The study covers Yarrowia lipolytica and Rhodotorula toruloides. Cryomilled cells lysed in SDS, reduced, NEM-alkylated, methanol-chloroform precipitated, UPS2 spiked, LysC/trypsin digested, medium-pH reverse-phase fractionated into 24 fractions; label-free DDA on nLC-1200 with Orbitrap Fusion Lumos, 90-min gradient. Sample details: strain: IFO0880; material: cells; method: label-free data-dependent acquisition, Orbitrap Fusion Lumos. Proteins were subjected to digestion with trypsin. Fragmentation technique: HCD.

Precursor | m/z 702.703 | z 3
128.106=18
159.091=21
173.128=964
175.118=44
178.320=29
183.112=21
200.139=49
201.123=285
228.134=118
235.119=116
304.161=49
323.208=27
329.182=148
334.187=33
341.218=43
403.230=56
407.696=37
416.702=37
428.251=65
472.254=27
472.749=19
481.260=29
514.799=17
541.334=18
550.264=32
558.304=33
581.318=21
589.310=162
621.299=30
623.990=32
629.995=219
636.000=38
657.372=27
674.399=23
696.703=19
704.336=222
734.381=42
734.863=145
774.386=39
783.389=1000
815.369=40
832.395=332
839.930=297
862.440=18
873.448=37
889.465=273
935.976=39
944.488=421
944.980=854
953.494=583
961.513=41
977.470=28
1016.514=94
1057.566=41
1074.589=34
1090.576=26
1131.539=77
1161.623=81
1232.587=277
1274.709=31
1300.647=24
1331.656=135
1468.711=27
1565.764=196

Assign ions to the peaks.
y1 at 175.118, y2 at 304.161, y3 at 403.230, y4 at 589.310, y5 at 704.336, y6 at 832.395, y6++ at 416.702, y8 at 1016.514, y9 at 1131.539, y10 at 1232.587, y11 at 1331.656, y12 at 1468.711, y12++ at 734.863, y13 at 1565.764, y13++ at 783.389, y14++ at 839.930, y15++ at 889.465, y16++ at 953.494, y16+++ at 636.000, b2 at 201.123, b3 at 329.182, b4 at 428.251, b5 at 541.334, b11 at 1161.623, b11++ at 581.318, b12 at 1274.709, y6-NH3 at 815.369, y6-H2O++ at 407.696, y13-H2O++ at 774.386, y16-H2O++ at 944.488, y16-NH3++ at 944.980, b2-H2O at 183.112, a2 at 173.128, prec-H2O+++ at 696.703, internal-VQ-CO at 200.139, internal-VQ at 228.134, internal-PH at 235.119, internal-PHV at 334.187, internal-QVI at 341.218, internal-PHVTD at 550.264, internal-PHVTDA at 621.299, immonium W at 159.091

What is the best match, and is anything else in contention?
TVQVIPHVTDAIQDWVER, probability 99%